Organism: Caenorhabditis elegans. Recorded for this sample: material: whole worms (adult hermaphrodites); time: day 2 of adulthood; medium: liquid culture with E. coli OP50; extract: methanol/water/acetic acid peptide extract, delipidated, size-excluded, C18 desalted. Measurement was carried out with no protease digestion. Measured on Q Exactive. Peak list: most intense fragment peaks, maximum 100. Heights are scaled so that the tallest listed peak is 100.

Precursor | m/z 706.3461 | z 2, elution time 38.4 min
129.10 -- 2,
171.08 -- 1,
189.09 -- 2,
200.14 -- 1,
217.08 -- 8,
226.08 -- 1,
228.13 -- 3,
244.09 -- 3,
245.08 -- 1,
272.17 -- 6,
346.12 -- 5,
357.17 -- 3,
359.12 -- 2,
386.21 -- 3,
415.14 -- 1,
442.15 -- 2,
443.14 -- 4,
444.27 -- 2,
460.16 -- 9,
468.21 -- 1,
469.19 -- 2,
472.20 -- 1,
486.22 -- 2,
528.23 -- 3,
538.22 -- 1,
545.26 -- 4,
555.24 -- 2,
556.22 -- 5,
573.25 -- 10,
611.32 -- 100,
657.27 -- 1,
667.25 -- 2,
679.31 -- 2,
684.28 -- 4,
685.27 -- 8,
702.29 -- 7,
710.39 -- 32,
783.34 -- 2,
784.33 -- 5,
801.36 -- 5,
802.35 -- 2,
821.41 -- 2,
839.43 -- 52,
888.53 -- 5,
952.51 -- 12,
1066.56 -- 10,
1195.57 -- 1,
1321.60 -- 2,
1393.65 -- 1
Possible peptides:
- TDENLEVPQNPR [99%]
PTMs: none | Molecular formula: C58H94N18O23 | Matched intensity: 91% | Backbone bonds with an ion: 8 of 11 | Protein: Neuropeptide-Like Protein (nssp-39, Q21491) | Position in protein: 39-50 | Taxon: Caenorhabditis elegans | Precursor neutral mass: 1410.678 Da | Order not fixed by the main ion series: T1-D2, P8-Q9, P11-R12
Identified fragments:
* 611.32 = y5
* 839.43 = y7
* 710.39 = y6
* 952.51 = y8
* 573.25 = b5
* 1066.56 = y9
* 460.16 = b4
* 217.08 = b2
* 685.27 = b6-NH3
* 702.29 = b6
* 272.17 = y2
* 346.12 = b3
* 556.22 = b5-NH3
* 801.36 = b7
* 784.33 = b7-NH3
* 545.26 = a5
* 443.14 = b4-NH3
* 684.28 = b6-H2O
* 357.17 = int. ENL
* 244.09 = int. EN
* 228.13 = int. NL
* 386.21 = y3
* 189.09 = a2
* 821.41 = y7-H2O
* 359.12 = int. DEN
* 442.15 = b4-H2O
* 555.24 = b5-H2O
* 783.34 = b7-H2O
* 486.22 = int. ENLE
* 226.08 = int. EN-H2O
* 245.08 = int. DE
* 472.20 = int. DENL
* 200.14 = int. NL-CO